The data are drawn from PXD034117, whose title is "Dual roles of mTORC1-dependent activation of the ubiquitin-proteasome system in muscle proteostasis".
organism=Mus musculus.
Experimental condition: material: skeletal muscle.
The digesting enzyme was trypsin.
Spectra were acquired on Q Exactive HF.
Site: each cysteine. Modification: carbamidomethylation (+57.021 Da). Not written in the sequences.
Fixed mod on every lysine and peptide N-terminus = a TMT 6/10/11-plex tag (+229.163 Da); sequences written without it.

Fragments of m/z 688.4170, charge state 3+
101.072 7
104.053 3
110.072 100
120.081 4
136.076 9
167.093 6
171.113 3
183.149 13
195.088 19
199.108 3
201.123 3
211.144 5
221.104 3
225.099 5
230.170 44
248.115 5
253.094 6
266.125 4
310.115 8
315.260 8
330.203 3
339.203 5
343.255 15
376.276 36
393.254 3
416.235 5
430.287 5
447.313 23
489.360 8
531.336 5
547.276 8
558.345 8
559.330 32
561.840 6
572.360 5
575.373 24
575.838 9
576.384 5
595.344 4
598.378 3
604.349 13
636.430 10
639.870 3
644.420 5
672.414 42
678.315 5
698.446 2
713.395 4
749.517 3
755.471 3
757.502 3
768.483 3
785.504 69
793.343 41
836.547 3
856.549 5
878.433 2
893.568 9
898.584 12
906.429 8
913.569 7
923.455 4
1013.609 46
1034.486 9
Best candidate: ISEILLDHGAPIQAK
How sure: 0.99
Chemical formula: C88[13C]8H161N21[15N]2O26; Calculated monoisotopic mass: 2062.2192 Da; Share of listed intensity explained: 77%; Source protein: Ankyrin-1 (Ank1, Q02357); Protein positions: 283-297; Taxon: Mus musculus
Annotated peaks: {"101.07": "Q immonium", "110.07": "H immonium", "167.09": "internal-HG-28", "183.15": "internal-PI-28", "195.09": "internal-HG", "211.14": "internal-PI", "225.10": "internal-DH-28", "230.17": "cleaved tag", "253.09": "internal-DH", "266.13": "internal-HGA", "310.12": "internal-DHG", "315.26": "a1", "339.20": "internal-PIQ", "343.26": "b1", "376.28": "y1", "393.25": "y5^2", "430.29": "b2", "447.31": "y2", "531.34": "a3", "558.35": "y3-17", "559.33": "b3", "575.37": "y3", "575.84": "b8^2", "595.34": "b9-18^2", "604.35": "b9^2", "639.87": "b10^2", "644.42": "a4", "672.41": "b4", "757.50": "a5", "768.48": "y5-17", "785.50": "b5", "856.55": "y6", "898.58": "b6", "913.57": "y7", "1013.61": "b7"}
Apparently also in the isolation window: GEMMDLQHGSLFLK (3+), giving b2 416.24, y2 489.36, b3 547.28, y3 636.43, b4 678.32, y4 749.52, b5 793.34, y5 836.55, y6 893.57, b6 906.43, b7 1034.49